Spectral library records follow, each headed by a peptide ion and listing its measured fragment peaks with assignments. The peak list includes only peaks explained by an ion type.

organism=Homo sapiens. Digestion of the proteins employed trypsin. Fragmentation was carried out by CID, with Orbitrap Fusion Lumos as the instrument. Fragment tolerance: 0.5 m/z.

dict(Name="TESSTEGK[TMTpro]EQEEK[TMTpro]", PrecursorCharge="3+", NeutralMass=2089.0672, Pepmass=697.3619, peak_list=[(451.37, 0.64, "y1"), (452.32, 0.15, "y1 M+1"), (562.72, 0.59, "b8²⁺ or y9³⁺"), (580.38, 1.00, "y2"), (581.36, 0.32, "y2 M+1"), (592.07, 0.50, "y10³⁺"), (617.27, 0.19, "b6-H2O"), (627.32, 0.27, "b9²⁺"), (635.29, 0.11, "b6"), (709.40, 0.82, "y3"), (710.42, 0.42, "y3 M+1"), (728.91, 0.95, "y7²⁺"), (755.88, 0.29, "b11²⁺"), (792.97, 0.27, "y8²⁺"), (820.38, 0.27, "b12²⁺ or y4-NH3"), (837.48, 0.39, "y4"), (838.53, 0.23, "y4 M+1"), (930.47, 0.11, "y11²⁺"), (966.50, 0.48, "y5"), (967.53, 0.35, "y5 M+1")])
Estimated probability: 99%

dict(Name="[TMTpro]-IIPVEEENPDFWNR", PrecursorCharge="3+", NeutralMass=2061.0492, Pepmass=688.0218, peak_list=[(289.18, 0.15, "y2"), (417.76, 0.26, "y6²⁺"), (418.28, 0.18, "b1"), (428.82, 0.17, "b5²⁺"), (474.91, 0.09, "y7²⁺"), (475.30, 0.33, "y3"), (493.33, 0.29, "b6²⁺"), (531.48, 0.90, "b2"), (539.15, 0.09, "y8²⁺"), (558.27, 0.21, "b7²⁺"), (614.94, 0.20, "b8²⁺"), (622.50, 0.10, "y4"), (659.30, 0.05, "y10-H2O²⁺"), (727.55, 0.39, "b4"), (728.52, 0.07, "b4 M+1"), (737.32, 0.10, "y5"), (794.46, 0.26, "b11²⁺"), (816.34, 0.05, "y6-H2O"), (834.44, 1.00, "y6"), (835.33, 0.28, "y6 M+1"), (856.54, 0.32, "b5"), (887.41, 0.18, "b12²⁺"), (948.45, 0.40, "y7"), (949.36, 0.22, "y7 M+1"), (985.77, 0.16, "b6"), (1114.68, 0.18, "b7"), (1228.67, 0.23, "b8"), (1229.67, 0.08, "b8 M+1"), (1318.55, 0.07, "y10-NH3")])
Estimated probability: 99%